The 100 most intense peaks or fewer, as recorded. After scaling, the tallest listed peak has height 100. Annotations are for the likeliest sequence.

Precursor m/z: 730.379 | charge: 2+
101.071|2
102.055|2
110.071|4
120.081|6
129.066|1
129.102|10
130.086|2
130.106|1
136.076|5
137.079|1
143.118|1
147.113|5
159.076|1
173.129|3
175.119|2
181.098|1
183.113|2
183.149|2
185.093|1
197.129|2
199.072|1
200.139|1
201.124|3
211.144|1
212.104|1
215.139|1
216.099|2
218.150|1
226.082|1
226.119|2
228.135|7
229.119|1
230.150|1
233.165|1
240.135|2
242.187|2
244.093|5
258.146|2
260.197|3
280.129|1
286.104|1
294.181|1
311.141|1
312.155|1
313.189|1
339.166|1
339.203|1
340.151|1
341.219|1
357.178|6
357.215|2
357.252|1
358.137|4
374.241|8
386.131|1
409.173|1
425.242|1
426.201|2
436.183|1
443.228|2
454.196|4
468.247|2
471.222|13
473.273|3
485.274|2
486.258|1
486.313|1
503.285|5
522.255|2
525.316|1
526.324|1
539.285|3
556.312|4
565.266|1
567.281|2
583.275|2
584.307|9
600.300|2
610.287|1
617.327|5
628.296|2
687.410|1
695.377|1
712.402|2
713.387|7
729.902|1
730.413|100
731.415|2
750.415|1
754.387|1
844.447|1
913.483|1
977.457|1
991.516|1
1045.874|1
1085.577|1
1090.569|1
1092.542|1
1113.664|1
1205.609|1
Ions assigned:
- 147.11: y1
- 260.20: y2
- 1085.58: y8
- 228.14: b2
- 617.33: b5
- 844.45: b7
- 129.10: y1-H2O
- 130.09: y1-NH3
- 242.19: y2-H2O
- 600.30: b5-NH3
- 712.40: b6-H2O
- 713.39: b6-NH3
- 143.12: a1
- 200.14: a2
- 339.17: int(EIN-H2O)
- 341.22: int(INI)
- 357.18: int(EIN)
- 503.29: int(FLEI)
- 102.06: imm(E)
- 120.08: imm(F)
- 136.08: imm(Y)
- 130.11: y1-H2O M+1
- 137.08: imm(Y) M+1
Candidate: [Acetyl]-KGFLEINIY[Phospho]IK
Estimated confidence: very likely, 95%
Modified residues: acetylation on the N-terminus and phosphorylation on Y9
Matched intensity: 24%
Order not fixed by the main ion series: K1-G2, L4-E5, I6-N7, I8-Y9

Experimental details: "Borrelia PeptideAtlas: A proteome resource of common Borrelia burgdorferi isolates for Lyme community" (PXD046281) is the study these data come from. The sample derives from Borreliella burgdorferi. Sample details: run type: fraction series; strain: B31-5A4; extract: total proteome, high pH reversed-phase fractionation; fraction: fraction 9.